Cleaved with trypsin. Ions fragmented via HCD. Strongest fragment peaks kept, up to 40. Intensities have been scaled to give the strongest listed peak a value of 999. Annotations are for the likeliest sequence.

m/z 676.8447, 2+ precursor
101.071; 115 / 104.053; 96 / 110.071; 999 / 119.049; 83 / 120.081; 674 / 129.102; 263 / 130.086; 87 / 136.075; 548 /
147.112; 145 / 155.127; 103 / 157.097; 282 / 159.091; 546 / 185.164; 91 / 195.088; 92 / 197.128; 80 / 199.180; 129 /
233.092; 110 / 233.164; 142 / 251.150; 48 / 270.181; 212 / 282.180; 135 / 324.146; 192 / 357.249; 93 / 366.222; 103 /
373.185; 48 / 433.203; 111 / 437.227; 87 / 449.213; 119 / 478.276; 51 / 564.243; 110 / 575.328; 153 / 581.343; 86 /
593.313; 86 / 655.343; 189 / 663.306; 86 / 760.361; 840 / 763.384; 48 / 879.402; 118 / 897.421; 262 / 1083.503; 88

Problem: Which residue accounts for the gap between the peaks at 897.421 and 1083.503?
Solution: gap=186.082; residue=tryptophan (W); residue mass=186.079

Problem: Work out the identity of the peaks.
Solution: 110.071 (Imm-H) | 760.361 (y7) | 159.091 (Imm-W) | 157.097 (b1) | 129.102 (a1) | 897.421 (y8) | 270.181 (b2) | 324.146 (WH internal) | 147.112 (y1) | 449.213 (y8++) | 879.402 (y8-H2O) | 433.203 (y4) | 564.243 (y5) | 104.053 (Imm-M) | 1083.503 (y9) | 130.086 (y1-NH3) | 437.227 (LWH internal) | 593.313 (b4) | 663.306 (y6) | 197.128 (PV internal)

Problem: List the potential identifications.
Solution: [Carbamyl]-LLWHPVMNGDK
P(correct): 99%
Also possible: none in contention

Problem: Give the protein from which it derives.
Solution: Myoferlin (MYOF, Q9NZM1), residues 1248 to 1258.

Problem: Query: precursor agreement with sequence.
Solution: The m/z should be 676.8426 in theory, so the error is +3.1 ppm.